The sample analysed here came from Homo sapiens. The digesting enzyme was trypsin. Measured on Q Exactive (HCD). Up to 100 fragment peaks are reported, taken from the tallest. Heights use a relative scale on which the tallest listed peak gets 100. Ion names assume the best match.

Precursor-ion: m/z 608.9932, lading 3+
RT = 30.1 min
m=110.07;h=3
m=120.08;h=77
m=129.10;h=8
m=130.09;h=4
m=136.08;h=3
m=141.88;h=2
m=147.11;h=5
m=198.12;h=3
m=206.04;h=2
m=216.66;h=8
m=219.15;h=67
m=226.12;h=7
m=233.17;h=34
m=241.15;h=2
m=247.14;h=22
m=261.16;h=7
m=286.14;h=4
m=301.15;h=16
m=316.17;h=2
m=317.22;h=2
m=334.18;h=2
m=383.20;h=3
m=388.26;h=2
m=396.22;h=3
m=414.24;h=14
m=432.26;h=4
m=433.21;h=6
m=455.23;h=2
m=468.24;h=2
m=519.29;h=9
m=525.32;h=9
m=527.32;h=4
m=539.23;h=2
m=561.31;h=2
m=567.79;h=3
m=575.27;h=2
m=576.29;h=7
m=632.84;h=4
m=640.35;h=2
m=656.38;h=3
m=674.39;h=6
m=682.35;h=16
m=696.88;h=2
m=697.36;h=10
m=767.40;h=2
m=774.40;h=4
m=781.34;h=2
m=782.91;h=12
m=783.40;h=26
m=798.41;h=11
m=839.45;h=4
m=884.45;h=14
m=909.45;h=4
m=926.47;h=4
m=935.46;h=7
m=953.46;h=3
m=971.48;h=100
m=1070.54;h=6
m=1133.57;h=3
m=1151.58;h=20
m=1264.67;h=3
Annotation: 147.11 is y1, 317.22 is y3, 388.26 is y4, 525.32 is y5, 640.35 is y6, 697.36 is y7, 798.41 is y8, 926.47 is y9, 1151.58 is y11, 576.29 is y11++, 1264.67 is y12, 632.84 is y12++, 696.88 is y13++, 782.91 is y14++, 839.45 is y15++, 261.16 is b2, 433.21 is b3, 561.31 is b4, 674.39 is b5, 783.40 is b14++, 129.10 is y1-H2O, 130.09 is y1-NH3, 909.45 is y9-NH3, 455.23 is y9-NH3++, 1133.57 is y11-H2O, 567.79 is y11-NH3++, 656.38 is b5-H2O, 774.40 is b14-H2O++, 233.17 is a2, 198.12 is internal PQ-CO, 226.12 is internal PQ, 286.14 is internal LD[+57.0215], 301.15 is internal D[+57.0215]K, 414.24 is internal LD[+57.0215]K, 527.32 is internal LD[+57.0215]KL, 110.07 is imm(H), 120.08 is imm(F)
Putative peptide: FLD[+57.0215]KLPQQTGDHAGIK (0.85); else another sequence or form (0.15)
PTMs: carbamidomethylation on D3
Formula: C81H129N23O25
Error: +2.6 ppm
Share of listed intensity explained: 54%
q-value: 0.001
Protein's organism: Homo sapiens
Observed mass: 1823.958 Da